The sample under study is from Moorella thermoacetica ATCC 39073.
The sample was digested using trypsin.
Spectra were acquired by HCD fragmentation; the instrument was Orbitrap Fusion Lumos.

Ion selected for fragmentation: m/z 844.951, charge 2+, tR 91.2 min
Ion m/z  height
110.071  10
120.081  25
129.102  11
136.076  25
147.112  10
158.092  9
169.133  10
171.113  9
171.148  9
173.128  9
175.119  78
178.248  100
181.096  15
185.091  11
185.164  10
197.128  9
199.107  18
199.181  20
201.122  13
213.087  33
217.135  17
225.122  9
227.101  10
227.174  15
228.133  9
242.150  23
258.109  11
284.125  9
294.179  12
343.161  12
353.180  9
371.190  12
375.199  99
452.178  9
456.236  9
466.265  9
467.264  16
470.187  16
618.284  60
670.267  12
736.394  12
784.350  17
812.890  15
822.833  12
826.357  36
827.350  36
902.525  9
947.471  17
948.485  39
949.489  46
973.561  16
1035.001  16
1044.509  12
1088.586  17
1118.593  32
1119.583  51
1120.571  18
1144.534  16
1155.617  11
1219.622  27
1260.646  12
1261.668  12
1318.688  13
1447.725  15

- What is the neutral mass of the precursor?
  1687.887 Da, obtained as 2 × (m/z − 1.00728).

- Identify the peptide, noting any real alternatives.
  1. LQEVMDAADTITILR | high

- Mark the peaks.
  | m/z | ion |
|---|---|
| 175.12 | y1 |
| 902.53 | y8 |
| 973.56 | y9 |
| 1088.59 | y10 |
| 1219.62 | y11 |
| 1318.69 | y12 |
| 1447.73 | y13 |
| 242.15 | b2 |
| 371.19 | b3 |
| 158.09 | y1-NH3 |
| 225.12 | b2-NH3 |
| 353.18 | b3-H2O |

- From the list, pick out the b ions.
  b2 and b3.